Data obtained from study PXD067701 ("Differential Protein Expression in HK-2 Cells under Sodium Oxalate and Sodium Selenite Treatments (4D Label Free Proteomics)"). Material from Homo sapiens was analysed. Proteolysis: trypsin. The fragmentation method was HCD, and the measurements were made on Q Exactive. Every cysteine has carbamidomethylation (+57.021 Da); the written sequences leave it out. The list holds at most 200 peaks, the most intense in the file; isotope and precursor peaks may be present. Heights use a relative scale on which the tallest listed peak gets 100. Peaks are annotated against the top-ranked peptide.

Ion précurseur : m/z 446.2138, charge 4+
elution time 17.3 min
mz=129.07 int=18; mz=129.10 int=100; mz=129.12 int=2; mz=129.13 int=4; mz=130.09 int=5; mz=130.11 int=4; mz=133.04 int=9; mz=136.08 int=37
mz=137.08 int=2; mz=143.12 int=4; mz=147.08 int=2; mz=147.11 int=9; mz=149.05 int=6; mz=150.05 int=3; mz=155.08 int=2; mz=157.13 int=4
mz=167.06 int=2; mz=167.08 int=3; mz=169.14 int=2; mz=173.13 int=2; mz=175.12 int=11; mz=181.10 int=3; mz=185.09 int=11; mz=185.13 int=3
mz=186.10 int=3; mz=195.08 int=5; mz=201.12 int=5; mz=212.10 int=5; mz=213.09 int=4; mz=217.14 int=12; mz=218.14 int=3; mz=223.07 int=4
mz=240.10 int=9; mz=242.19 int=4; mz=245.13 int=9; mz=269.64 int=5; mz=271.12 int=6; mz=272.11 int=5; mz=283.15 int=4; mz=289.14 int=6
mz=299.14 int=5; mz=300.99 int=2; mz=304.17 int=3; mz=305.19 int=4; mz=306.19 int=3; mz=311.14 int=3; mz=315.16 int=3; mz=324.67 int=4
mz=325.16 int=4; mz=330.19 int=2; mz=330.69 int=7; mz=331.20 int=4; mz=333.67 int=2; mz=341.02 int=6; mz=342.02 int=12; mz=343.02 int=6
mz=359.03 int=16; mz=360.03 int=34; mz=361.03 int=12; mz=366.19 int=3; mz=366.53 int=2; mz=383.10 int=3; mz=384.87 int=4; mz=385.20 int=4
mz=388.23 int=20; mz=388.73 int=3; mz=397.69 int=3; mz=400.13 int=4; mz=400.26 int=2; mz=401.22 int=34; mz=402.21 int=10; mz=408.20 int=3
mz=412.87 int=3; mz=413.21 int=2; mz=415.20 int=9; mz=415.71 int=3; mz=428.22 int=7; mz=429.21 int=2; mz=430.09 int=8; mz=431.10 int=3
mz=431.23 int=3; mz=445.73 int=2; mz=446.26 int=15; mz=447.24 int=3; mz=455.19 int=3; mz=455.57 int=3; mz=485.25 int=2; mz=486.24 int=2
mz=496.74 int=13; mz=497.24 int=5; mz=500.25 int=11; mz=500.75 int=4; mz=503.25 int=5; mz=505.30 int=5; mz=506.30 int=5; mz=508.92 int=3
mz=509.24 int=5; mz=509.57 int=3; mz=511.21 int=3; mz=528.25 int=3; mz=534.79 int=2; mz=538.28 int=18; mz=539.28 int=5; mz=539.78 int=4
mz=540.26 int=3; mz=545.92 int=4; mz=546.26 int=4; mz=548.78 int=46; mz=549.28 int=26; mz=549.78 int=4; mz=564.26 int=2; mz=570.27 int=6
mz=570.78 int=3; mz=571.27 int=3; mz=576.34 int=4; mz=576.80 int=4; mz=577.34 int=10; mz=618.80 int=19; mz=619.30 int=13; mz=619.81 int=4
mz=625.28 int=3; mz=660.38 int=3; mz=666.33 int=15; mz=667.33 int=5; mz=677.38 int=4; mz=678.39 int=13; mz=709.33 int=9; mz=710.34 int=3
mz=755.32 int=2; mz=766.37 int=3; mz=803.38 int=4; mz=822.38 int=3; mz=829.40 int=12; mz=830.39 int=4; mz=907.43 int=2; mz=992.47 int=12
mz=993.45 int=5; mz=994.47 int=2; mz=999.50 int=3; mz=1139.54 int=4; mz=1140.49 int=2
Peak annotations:
175.12: y1
304.17: y2
401.22: y3
201.12: y3^2
538.28: y4
269.64: y4^2
666.33: y5
333.67: y5^2
829.40: y6
415.20: y6^2
992.47: y7
496.74: y7^2
1139.54: y8
570.27: y8^2
618.80: y9^2
412.87: y9^3
455.57: y10^3
508.92: y11^3
324.67: y5-18^2
325.16: y5-17^2
240.10: b2-18
400.13: b3-18
625.28: b5-18
408.20: PFY internal
133.04: imm. C(cam)
136.08: imm. Y
137.08: imm. Y 13C
497.24: y7^2 13C
570.78: y8^2 13C
619.30: y9^2 13C
Assignment: EQCKPFYYQHPER - confident
Mass error: +15.1 ppm | Backbone bonds with an ion: 11 of 12 | From protein: Laminin subunit beta-1 (LAMB1, P07942) | Species: Homo sapiens | Measured neutral mass: 1780.826 Da